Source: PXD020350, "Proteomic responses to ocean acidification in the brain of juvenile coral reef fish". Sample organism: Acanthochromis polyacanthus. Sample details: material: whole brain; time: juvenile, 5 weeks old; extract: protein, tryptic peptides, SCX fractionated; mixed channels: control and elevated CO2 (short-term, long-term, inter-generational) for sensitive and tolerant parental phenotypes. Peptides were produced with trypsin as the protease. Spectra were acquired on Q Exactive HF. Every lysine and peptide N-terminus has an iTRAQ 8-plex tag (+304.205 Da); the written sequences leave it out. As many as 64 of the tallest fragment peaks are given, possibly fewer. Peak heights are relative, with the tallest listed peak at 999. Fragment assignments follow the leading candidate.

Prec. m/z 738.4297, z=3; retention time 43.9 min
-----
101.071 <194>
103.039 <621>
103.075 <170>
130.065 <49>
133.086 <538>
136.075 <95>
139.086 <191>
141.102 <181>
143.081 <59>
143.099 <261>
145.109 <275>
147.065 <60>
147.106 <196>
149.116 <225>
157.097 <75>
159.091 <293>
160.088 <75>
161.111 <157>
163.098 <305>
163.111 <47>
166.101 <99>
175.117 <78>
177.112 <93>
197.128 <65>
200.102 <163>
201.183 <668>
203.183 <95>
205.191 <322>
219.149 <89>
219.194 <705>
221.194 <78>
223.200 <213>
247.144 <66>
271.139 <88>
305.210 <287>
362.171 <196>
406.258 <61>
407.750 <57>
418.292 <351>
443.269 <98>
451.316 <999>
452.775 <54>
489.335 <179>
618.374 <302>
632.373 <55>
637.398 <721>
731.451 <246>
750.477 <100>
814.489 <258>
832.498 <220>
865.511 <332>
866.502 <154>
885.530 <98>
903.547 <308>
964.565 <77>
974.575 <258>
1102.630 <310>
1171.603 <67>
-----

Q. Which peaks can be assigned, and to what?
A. [(101.07, "immonium Q"), (159.09, "immonium W"), (271.14, "int AAQ"), (305.21, "whole tag"), (362.17, "int FVD"), (418.29, "b1"), (451.32, "y1"), (489.34, "b2"), (618.37, "b3"), (637.40, "y2"), (731.45, "b4"), (750.48, "y3"), (814.49, "b5-H2O"), (832.50, "b5"), (865.51, "y4"), (885.53, "b6-H2O"), (903.55, "b6"), (964.57, "y5"), (974.58, "b7"), (1102.63, "b8")]

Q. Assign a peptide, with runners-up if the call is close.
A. LAELTAAQFVDIWK (prob. 99%)

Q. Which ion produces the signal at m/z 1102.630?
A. m/z 1102.630 is labelled b8, which refers to the first 8 residues (LAELTAAQ), charge 1+.